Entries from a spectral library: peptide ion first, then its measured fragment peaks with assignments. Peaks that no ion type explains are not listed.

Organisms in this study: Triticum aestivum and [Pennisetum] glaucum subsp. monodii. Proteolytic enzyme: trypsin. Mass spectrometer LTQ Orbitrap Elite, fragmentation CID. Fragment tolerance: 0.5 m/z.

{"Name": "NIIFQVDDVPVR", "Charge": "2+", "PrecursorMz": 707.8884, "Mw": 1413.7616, "peakList": [[341.2, 66, "b3"], [371.3, 100, "y3"], [470.4, 77, "y4"], [585.3, 81, "y5"], [586.4, 37, "y5 13C"], [799.5, 90, "y7"], [927.5, 73, "y8"], [1044.6, 76, "b9"], [1045.5, 51, "b9 13C"], [1074.6, 74, "y9"], [1075.8, 62, "y9 13C"], [1187.6, 56, "y10"]]}
Posterior probability: 0.99

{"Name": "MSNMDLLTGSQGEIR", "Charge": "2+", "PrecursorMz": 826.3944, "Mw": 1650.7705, "peakList": [[288.2, 8, "y2"], [333.2, 4, "b3"], [464.2, 3, "b4"], [474.2, 10, "y4"], [579.2, 4, "b5"], [602.3, 12, "y5"], [674.3, 8, "b6-H2O"], [689.4, 16, "y6"], [690.3, 7, "y6 13C"], [692.3, 10, "b6"], [746.5, 75, "y7"], [747.4, 24, "y7 13C"], [787.5, 9, "b7-H2O"], [788.4, 21, "b7-NH3"], [789.5, 11, "b7-NH3 13C"], [847.5, 100, "y8"], [848.5, 30, "y8 13C"], [888.4, 7, "b8-H2O"], [906.4, 12, "b8"], [907.5, 5, "b8 13C"], [942.5, 6, "y9-H2O"], [945.4, 5, "b9-H2O"], [960.5, 35, "y9"], [961.5, 17, "y9 13C"], [963.4, 7, "b9"], [1050.5, 3, "b10"], [1073.5, 14, "y10"], [1178.5, 4, "b11"], [1188.5, 12, "y11"], [1189.6, 6, "y11 13C"], [1235.5, 3, "b12"], [1319.6, 5, "y12"]]}
Posterior probability: 0.99